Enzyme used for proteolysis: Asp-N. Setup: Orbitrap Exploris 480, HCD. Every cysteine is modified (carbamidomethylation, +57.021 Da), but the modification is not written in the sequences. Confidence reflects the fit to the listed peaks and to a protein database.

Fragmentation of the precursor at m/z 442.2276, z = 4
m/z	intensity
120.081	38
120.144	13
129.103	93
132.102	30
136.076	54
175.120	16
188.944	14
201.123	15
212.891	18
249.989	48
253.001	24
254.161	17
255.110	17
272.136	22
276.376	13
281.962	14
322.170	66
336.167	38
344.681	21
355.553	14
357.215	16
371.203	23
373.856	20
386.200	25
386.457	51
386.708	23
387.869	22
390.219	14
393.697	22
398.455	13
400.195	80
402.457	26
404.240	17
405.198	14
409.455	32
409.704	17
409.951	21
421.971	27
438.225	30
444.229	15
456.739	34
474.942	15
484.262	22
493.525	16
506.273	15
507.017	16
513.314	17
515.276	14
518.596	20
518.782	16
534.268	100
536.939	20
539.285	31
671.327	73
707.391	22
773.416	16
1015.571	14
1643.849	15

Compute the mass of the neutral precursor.
1764.881 Da, the result of (m/z minus 1.00728) times 4.

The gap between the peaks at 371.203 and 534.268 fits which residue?
Observed 163.065, residue mass 163.063, matched to tyrosine (Y).

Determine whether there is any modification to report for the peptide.
Yes, modified as follows: oxidation on M8.

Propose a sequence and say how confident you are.
DRVYHQLM(+15.99)GHRPQL (very high)

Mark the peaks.
| m/z | ion |
|---|---|
| 132.102 | y1 |
| 357.215 | y3 |
| 513.314 | y4 |
| 707.391 | y6 |
| 484.262 | y8^2 |
| 272.136 | b2 |
| 371.203 | b3 |
| 534.268 | b4 |
| 671.327 | b5 |
| 336.167 | b5^2 |
| 400.195 | b6^2 |
| 456.739 | b7^2 |
| 255.110 | b2-NH3 |
| 506.273 | a4 |
| 136.076 | immonium Y |